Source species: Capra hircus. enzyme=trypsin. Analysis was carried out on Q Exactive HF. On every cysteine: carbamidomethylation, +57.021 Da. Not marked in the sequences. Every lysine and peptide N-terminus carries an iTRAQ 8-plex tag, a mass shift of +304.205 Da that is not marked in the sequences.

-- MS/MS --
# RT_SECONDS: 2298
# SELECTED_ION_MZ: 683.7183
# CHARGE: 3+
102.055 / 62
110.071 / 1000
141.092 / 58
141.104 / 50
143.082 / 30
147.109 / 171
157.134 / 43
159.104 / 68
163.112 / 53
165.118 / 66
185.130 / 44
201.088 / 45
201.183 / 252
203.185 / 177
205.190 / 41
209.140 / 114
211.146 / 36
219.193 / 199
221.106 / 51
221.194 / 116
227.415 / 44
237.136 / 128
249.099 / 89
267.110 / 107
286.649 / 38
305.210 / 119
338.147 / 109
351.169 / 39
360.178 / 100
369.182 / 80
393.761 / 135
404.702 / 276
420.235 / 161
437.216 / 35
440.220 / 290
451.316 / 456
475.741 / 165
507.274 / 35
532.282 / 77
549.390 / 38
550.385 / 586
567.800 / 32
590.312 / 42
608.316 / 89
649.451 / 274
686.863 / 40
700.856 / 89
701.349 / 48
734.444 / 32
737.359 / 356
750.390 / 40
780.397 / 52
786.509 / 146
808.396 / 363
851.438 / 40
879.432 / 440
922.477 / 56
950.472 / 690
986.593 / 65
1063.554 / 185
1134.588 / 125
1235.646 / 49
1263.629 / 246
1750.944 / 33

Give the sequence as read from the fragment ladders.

Precursor m/z 683.7183, charge 3+, neutral mass 2048.133 Da.

y series from the C-terminal end, starting value H2O + H+ (19.018):
y1 451.316: +432.298 = K(+304.21)
y2 550.385: +99.069 = V
y3 649.451: +99.066 = V
y4 786.509: +137.058 = H
y6 986.593: +200.084 = perhaps A + E (order unknown)
The whole peptide (MH+) lies 1062.55 above the last y ion, matching an unresolved gap

b-ion series, N-terminus onward, starting at 1.007 (a proton):
b1 420.235: +419.228 = D with the terminal +304.21
b2 507.274: +87.039 = S
b3 608.316: +101.042 = T
b4 737.359: +129.043 = E
b5 808.396: +71.037 = A
b6 879.432: +71.036 = A
b7 950.472: +71.040 = A
b8 1063.554: +113.082 = L/I
b9 1134.588: +71.034 = A
b10 1263.629: +129.041 = E

The match is DSTEAAAIAEHVVK (calculated mass 2048.136 Da). Telling L from I takes more than these masses.

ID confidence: 99%
Ion assignments: 102.055 = immonium E; 110.071 = immonium H; 143.082 = internal-AA; 157.134 = internal-AI-CO; 185.130 = internal-AI; 201.088 = internal-EA; 209.140 = internal-HV-CO; 237.136 = internal-HV; 249.099 = internal-EH-H2O; 267.110 = internal-EH; 305.210 = tag ion; 338.147 = internal-AEH; 393.761 = y4 2+; 420.235 = b1; 437.216 = internal-AEHV; 451.316 = y1; 507.274 = b2; 550.385 = y2; 590.312 = b3-H2O; 608.316 = b3; 649.451 = y3; 700.856 = b11 2+; 737.359 = b4; 750.390 = b12 2+; 780.397 = a5; 786.509 = y4; 808.396 = b5; 851.438 = a6; 879.432 = b6; 922.477 = a7; 950.472 = b7; 986.593 = y6; 1063.554 = b8; 1134.588 = b9; 1263.629 = b10